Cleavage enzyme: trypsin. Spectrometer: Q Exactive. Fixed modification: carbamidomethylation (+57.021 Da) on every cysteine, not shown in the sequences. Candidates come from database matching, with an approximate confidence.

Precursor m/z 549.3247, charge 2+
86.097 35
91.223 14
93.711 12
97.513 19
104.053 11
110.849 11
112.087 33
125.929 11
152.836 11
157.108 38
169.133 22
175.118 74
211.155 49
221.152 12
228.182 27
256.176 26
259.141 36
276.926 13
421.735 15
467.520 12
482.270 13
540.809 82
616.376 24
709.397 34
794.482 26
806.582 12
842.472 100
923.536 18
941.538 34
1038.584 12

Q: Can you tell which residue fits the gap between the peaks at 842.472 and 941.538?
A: The step is 99.066; valine (V) has residue mass 99.068 and matches it.

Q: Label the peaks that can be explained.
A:
175.118: y1 +R
616.376: y6
842.472: y8 +PE
421.735: y8++
941.538: y9 +V
256.176: b2 +RV
482.270: b4 +PE
709.397: b7 +LGG
923.536: b9 +IT
157.108: y1-H2O
259.141: y2-NH3
228.182: a2
540.809: parent-NH3++
86.097: imm(L/I)
112.087: imm(R-NH3)

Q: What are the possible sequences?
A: RVPELGGITR, probability 99%

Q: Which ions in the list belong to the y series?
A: y1, y6, y8 and y9.

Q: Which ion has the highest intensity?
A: Peak m/z 842.472 -> y8: the last 8 residues (PELGGITR), charge 1+.